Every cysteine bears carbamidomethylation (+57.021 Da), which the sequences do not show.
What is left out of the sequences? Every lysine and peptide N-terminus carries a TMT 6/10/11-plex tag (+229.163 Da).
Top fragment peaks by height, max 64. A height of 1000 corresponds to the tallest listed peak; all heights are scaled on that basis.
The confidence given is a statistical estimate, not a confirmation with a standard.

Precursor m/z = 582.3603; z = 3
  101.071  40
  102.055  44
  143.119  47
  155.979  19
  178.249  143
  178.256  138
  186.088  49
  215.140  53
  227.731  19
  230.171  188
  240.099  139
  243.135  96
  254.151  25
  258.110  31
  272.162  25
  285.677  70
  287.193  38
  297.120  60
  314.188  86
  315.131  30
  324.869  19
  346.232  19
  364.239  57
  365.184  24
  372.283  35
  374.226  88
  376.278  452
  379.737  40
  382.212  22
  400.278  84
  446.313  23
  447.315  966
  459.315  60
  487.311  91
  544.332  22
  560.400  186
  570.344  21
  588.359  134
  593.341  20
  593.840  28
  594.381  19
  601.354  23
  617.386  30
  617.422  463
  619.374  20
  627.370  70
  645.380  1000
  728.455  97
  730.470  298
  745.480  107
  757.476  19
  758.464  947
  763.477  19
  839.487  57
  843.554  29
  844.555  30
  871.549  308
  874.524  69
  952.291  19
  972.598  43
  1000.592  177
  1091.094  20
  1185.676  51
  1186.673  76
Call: GSLTGLLEQGIAK
Reliability: high, 99%
Modified residues: only the fixed ones | Calculated mass: 1744.0500 Da | Precursor error: +5.2 ppm | Bond coverage: 12 of 12 | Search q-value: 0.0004 | Organism: Desulfitobacterium hafniense
Marked peaks: y1+ = 376.28; y2+ = 447.32; y3+ = 560.40; y4+ = 617.42; y5+ = 745.48; y6+ = 874.52; b1+ = 287.19; b2+ = 374.23; b3+ = 487.31; b4+ = 588.36; b5+ = 645.38; b6+ = 758.46; b7+ = 871.55; b8+ = 1000.59; b10+ = 1185.68; y5-NH3+ = 728.46; b4-H2O+ = 570.34; b5-H2O+ = 627.37; a2+ = 346.23; a3+ = 459.32; a5+ = 617.39; a6+ = 730.47; a7+ = 843.55; a8+ = 972.60; int(QG) = 186.09; int(LT) = 215.14; int(EQ-H2O) = 240.10; int(LE) = 243.14; int(LTG-H2O) = 254.15; int(EQ) = 258.11; int(LTG) = 272.16; int(EQG-H2O) = 297.12; int(EQG) = 315.13; Q immonium = 101.07; E immonium = 102.06; tag ion = 230.17; a7+ iso1 = 844.56

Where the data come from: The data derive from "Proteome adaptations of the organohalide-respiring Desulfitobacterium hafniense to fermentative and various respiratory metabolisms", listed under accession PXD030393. The material is from Desulfitobacterium hafniense DCB-2. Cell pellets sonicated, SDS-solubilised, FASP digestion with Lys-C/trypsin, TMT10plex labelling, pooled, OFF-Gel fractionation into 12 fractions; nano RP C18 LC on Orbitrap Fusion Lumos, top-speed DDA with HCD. Sample details: strain: DCB-2; material: cells; extract: OFF-Gel peptide fraction; fraction: 04. Digested with trypsin. Fragmentation by HCD; spectra measured on Orbitrap Fusion Lumos.